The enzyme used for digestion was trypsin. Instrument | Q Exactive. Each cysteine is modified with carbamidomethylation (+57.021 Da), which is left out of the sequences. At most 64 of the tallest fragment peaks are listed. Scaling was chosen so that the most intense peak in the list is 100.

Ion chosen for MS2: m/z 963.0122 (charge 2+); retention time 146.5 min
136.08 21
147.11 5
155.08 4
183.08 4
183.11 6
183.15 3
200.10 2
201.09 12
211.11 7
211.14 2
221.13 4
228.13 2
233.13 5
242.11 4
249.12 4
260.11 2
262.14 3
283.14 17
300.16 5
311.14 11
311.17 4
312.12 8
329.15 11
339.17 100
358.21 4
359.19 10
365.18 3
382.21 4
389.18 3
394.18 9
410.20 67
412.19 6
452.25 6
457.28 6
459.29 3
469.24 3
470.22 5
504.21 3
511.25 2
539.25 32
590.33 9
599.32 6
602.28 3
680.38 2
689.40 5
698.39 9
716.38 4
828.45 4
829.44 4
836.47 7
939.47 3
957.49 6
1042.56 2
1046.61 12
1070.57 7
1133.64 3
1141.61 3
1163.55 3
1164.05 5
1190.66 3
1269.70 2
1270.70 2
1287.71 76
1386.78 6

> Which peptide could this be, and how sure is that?
* [Gln->pyro-Glu]-QVQAEVPGSPIFVMQLAK: 99%

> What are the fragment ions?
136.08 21 none
147.11 5 y_1
155.08 4 int(PG)
183.08 4 int(AE-H2O)
183.11 6 a_2
183.15 3 int(PI-CO)
200.10 2 int(QA)
201.09 12 int(AE)
211.11 7 b_2
211.14 2 int(PI)
221.13 4 none
228.13 2 int(VQ)
233.13 5 none
242.11 4 int(PGS)
249.12 4 none
260.11 2 int(MQ)
262.14 3 none
283.14 17 none
300.16 5 int(AEV)
311.14 11 none
311.17 4 a_3
312.12 8 none
329.15 11 int(QAE)
339.17 100 b_3
358.21 4 int(PIF)
359.19 10 none
365.18 3 none
382.21 4 a_4
389.18 3 none
394.18 9 none
410.20 67 b_4
412.19 6 none
452.25 6 int(PGSPI)
457.28 6 int(PIFV)
459.29 3 y_4
469.24 3 none
470.22 5 none
504.21 3 none
511.25 2 a_5
539.25 32 b_5
590.33 9 y_5
599.32 6 int(PGSPIF)
602.28 3 none
680.38 2 none
689.40 5 y_6
698.39 9 none
716.38 4 int(PIFVMQ)
828.45 4 none
829.44 4 none
836.47 7 y_7
939.47 3 none
957.49 6 none
1042.56 2 none
1046.61 12 y_9
1070.57 7 none
1133.64 3 y_10
1141.61 3 none
1163.55 3 none
1164.05 5 none
1190.66 3 y_11
1269.70 2 y_12-H2O
1270.70 2 y_12-H2O isotope
1287.71 76 y_12
1386.78 6 y_13

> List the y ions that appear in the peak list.
y1, y4, y5, y6, y7, y9, y10, y11, y12 and y13.

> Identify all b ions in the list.
b2, b3, b4 and b5.

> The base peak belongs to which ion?
The m/z 339.17 peak is b_3, meaning the first 3 residues (QVQ), charge 1+.